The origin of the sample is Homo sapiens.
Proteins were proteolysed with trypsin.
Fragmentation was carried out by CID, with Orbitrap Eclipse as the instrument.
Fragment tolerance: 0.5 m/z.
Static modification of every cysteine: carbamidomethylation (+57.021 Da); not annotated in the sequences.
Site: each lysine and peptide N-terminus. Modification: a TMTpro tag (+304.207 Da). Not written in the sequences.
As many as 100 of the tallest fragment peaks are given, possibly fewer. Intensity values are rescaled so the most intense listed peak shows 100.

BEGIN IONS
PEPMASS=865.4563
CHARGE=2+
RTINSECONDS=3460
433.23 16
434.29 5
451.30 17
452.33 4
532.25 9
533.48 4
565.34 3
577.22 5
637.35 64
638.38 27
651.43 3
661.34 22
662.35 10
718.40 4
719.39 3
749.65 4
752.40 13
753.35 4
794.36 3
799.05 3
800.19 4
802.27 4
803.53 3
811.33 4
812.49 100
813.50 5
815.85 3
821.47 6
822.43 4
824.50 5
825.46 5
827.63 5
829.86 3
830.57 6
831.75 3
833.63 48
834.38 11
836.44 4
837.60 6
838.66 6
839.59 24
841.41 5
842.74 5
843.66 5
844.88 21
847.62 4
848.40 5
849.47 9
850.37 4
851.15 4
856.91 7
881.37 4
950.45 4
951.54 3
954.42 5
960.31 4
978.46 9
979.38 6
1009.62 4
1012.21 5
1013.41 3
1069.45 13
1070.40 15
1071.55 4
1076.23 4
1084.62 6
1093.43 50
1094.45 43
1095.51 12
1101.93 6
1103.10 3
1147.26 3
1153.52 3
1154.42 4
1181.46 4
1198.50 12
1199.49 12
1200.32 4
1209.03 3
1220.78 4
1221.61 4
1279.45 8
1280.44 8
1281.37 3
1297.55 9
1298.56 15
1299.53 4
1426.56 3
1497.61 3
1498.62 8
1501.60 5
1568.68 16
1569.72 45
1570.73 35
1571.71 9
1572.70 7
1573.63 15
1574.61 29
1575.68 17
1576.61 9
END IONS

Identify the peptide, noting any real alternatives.
QVEGMEDWK
Conf.: 99%

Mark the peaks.
637.35 [y2] | 1093.43 [b7] | 1094.45 [b7 isotope] | 638.38 [y2 isotope] | 661.34 [b3] | 451.30 [y1] | 433.23 [b1] | 752.40 [y3] | 1069.45 [y6] | 1198.50 [y7] | 662.35 [b3 isotope] | 978.46 [b6] | 849.47 [b5] | 1297.55 [y8] | 532.25 [b2] | 979.38 [b6 isotope] | 452.33 [y1 isotope] | 850.37 [b5 isotope] | 753.35 [y3 isotope] | 950.45 [a6] | 1181.46 [y7-NH3] | 881.37 [y4] | 718.40 [b4]

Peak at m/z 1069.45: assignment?
The peak at m/z 1069.45 is the ion y6, which here means the last 6 residues (GMEDWK), charge 1+.

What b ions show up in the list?
b1, b2, b3, b4, b5, b6 and b7.

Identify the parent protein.
Zinc-alpha-2-glycoprotein (AZGP1, P25311), residues 76 to 84.